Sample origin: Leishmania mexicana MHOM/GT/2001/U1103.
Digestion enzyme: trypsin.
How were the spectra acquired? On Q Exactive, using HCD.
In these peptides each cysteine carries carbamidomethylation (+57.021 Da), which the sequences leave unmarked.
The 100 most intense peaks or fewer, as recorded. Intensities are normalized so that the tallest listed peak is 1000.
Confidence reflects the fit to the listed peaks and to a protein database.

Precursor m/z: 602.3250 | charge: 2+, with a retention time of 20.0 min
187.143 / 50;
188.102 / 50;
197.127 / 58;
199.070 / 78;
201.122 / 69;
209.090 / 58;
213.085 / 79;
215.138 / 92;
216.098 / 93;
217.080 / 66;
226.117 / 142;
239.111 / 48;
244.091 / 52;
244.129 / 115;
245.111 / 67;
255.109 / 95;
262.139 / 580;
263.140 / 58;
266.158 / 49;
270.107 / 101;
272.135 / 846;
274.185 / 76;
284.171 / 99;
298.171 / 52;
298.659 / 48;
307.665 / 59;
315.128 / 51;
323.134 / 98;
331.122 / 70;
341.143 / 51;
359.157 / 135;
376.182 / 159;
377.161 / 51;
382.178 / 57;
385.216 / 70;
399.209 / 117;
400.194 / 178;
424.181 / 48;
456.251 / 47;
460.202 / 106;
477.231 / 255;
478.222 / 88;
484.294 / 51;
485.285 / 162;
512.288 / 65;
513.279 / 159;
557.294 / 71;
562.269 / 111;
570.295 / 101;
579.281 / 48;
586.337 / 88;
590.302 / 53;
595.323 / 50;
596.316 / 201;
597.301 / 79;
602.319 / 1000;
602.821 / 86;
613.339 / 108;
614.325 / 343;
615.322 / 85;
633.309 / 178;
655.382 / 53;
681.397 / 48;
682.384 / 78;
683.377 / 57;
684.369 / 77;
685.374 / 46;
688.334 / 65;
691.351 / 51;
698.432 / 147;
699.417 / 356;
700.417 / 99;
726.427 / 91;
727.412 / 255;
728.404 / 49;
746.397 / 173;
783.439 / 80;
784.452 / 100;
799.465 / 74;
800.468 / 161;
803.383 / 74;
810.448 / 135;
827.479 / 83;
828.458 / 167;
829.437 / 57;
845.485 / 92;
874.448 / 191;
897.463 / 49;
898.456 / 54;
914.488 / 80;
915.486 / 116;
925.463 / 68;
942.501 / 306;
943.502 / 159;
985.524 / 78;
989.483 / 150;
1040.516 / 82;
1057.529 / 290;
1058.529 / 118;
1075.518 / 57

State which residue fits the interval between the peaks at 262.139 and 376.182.
Spacing 114.043 -> asparagine (N), residue mass 114.043.

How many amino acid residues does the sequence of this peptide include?
It has 10 residues.

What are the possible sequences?
RN[Deamidated]QITITNDK (highly likely)

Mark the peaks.
262.139 = y2, 376.182 = y3, 477.231 = y4, 272.135 = b2, 400.194 = b3, 513.279 = b4, 614.325 = b5, 307.665 = b5++, 727.412 = b6, 828.458 = b7, 942.501 = b8, 1057.529 = b9, 244.129 = y2-H2O, 245.111 = y2-NH3, 359.157 = y3-NH3, 460.202 = y4-NH3, 914.488 = y8-H2O, 915.486 = y8-NH3, 255.109 = b2-NH3, 596.316 = b5-H2O, 597.301 = b5-NH3, 298.659 = b5-H2O++, 810.448 = b7-H2O, 485.285 = a4, 699.417 = a6, 602.319 = prec++, 187.143 = internal IT-CO, 188.102 = internal TN-CO, 197.127 = internal IT-H2O, 215.138 = internal IT, 216.098 = internal TN, 244.091 = internal N[Deamidated]Q, 331.122 = internal TND, 263.140 = y2 isotope, 602.821 = prec++ isotope, 700.417 = a6 isotope, 943.502 = b8 isotope, 1058.529 = b9 isotope

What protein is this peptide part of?
Heat shock 70 kDa protein (LMXM_28_2770, E9B099), residues 501 to 510 (other genes whose proteins hold it: 1).

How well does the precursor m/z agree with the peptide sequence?
The expected m/z is 602.3200, making the error +8.2 ppm.

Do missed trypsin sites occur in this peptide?
Cleavage was missed after R1, for a total of 1.

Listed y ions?
y2, y3 and y4.